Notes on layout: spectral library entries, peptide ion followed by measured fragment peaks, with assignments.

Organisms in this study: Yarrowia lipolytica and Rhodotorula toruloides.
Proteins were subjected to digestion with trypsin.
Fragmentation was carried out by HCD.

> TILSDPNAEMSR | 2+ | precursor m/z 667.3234
110.0708 : 42
124.3870 : 31
136.0750 : 28
148.2151 : 91
148.2276 : 61
148.2369 : 41
175.1188 : 42 y1
178.3227 : 53
187.1439 : 854 a2
198.4378 : 24
201.1235 : 57 internal-LS
215.1389 : 433 b2
278.2466 : 24
298.1395 : 30 internal-LSD-H2O
316.1491 : 53 internal-LSD
328.2233 : 82 b3
393.1942 : 54 y3
402.6867 : 91 y7++
460.2010 : 54 y8++
522.2361 : 40 y4
530.2875 : 24
534.2313 : 63
560.2557 : 29 y10++
632.3726 : 31
633.2994 : 29
649.3333 : 67
657.8400 : 46
658.3221 : 33 precursor-H2O++
699.4099 : 29
700.4208 : 47
748.8678 : 41
787.3466 : 37 y7-NH3
799.4780 : 28
804.3659 : 1000 y7
919.3918 : 206 y8
988.4153 : 30 y9-H2O
1006.4246 : 590 y9
1010.9846 : 31
1101.4918 : 25 y10-H2O
1119.5074 : 705 y10
Probability correct: 0.99

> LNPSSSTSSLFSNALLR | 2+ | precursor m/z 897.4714
113.5062 : 47
128.4197 : 51
128.7540 : 57
136.0749 : 62
145.1329 : 57
178.3222 : 353
185.0934 : 71 internal-PS
209.4657 : 73
224.1066 : 76
228.1335 : 151 b2
272.5899 : 75
288.2001 : 78 y2
673.3970 : 210 y6
765.8953 : 194
774.9017 : 108 y15-H2O++
783.9109 : 1000 y15++
820.4658 : 276 y7
933.5455 : 186 y8
1020.5925 : 296 y9
1107.6105 : 253 y10
1208.6562 : 185 y11
1295.6934 : 188 y12
1382.7345 : 207 y13
1469.7523 : 107 y14
1566.8040 : 201 y15
Probability correct: 0.99

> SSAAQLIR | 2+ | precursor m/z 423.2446
110.0710 : 248
115.0864 : 58
129.0656 : 149
129.1019 : 100
131.0812 : 103 internal-SA-CO
147.0761 : 335 a2
147.1125 : 73
157.0605 : 217 b2-H2O
157.0969 : 215
159.0762 : 70 internal-SA
159.1125 : 112
169.0969 : 66
175.0711 : 231 b2
175.1187 : 246 y1
183.0763 : 77
185.0919 : 152
200.1030 : 71 internal-AQ
228.0977 : 373 b3-H2O
237.1345 : 62
246.1083 : 108 b3
256.1707 : 60
288.2031 : 135 y2
370.7064 : 117
376.1938 : 73
379.7119 : 219
401.2870 : 311 y3
456.2251 : 77
456.5581 : 80
477.5581 : 97
477.8912 : 107
489.2773 : 135
512.3193 : 93 y4-NH3
529.3453 : 533 y4
590.3253 : 339
600.3823 : 817 y5
615.3036 : 62
631.3223 : 68
661.3621 : 467
671.4188 : 1000 y6
758.4437 : 118
Probability correct: 0.99

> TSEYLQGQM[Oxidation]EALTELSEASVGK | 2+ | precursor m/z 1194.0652
178.3131 : 1000
204.1363 : 207 y2
209.8239 : 196
229.9958 : 219
235.0791 : 226
267.2439 : 208
318.1298 : 272 b3
390.2359 : 282 y4
461.2732 : 288 y5
481.1945 : 420 b4
677.3453 : 484 y7
722.3342 : 322 b6
790.4389 : 286 y8
897.4103 : 306
919.4720 : 306 y9
953.9678 : 313 y18++
1020.5270 : 543 y10
1035.5004 : 321 y19++
1133.5918 : 463 y11
1204.6431 : 518 y12
1333.6941 : 323 y13
1480.6980 : 511 y14
1665.8088 : 854 y16
Probability correct: 0.99

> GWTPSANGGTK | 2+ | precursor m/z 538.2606
110.0699 : 101
129.1014 : 44 y1-H2O
130.0637 : 166
132.0793 : 61
136.0740 : 37
145.0956 : 165
147.1112 : 53 y1
173.0908 : 94
178.3194 : 57
187.0853 : 67
216.1114 : 133 a2
225.0973 : 53
228.0960 : 123
237.1327 : 44
244.1061 : 387 b2
338.1797 : 60
345.1537 : 125 b3
366.1857 : 363 y8++
386.1844 : 82
407.7044 : 442 y9-H2O++
411.2217 : 45
416.7095 : 165 y9++
464.7270 : 84
476.2437 : 65 y5
520.2258 : 136
528.7643 : 79
529.2571 : 203 precursor-H2O++
547.2876 : 35
634.3137 : 168 y7
713.3555 : 53 y8-H2O
731.3658 : 1000 y8
736.3641 : 65
737.3605 : 128
771.3698 : 125
832.4118 : 276 y9
838.4119 : 79
850.4479 : 49
902.4073 : 158
928.4438 : 67
937.4761 : 73
Probability correct: 0.99